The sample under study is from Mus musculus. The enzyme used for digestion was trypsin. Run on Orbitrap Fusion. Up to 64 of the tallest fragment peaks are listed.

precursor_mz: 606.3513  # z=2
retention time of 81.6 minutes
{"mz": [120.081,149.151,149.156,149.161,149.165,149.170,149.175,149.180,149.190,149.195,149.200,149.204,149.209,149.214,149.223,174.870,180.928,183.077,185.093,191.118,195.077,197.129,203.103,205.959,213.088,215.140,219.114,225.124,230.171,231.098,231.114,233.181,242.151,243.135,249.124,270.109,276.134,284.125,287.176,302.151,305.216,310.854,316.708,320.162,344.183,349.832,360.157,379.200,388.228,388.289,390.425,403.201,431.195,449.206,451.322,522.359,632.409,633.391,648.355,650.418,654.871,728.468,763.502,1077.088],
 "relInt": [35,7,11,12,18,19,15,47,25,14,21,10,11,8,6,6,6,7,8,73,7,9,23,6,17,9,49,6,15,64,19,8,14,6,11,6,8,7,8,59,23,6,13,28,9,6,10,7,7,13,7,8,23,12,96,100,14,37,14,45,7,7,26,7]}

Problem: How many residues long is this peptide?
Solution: Its length is 8 residues.

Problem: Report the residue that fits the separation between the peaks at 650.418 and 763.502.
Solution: The gap equals 113.084 and corresponds to leucine or isoleucine (L/I), which has a residue mass of 113.084.

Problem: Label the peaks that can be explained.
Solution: y1 451.322, y2 522.359, y3 650.418, y4 763.502, b2 219.114, b3 320.162, b4 449.206, y3-H2O 632.409, y3-NH3 633.391, b3-H2O 302.151, b4-H2O 431.195, a2 191.118, int(TE-CO) 203.103, int(TE-H2O) 213.088, int(EL-CO) 215.140, int(EL-H2O) 225.124, int(TE) 231.098, int(FT-H2O) 231.114, int(LQ) 242.151, int(EL) 243.135, int(FT) 249.124, int(TEL) 344.183, F immonium 120.081, tag ion 305.216

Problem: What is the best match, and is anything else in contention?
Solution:
#1 AFTELQAK[TMTpro], 99%

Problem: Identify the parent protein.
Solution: Prefoldin subunit 1 (Pfdn1, Q9CWM4), residues 12 to 19.

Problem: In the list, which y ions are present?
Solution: y1, y2, y3 and y4.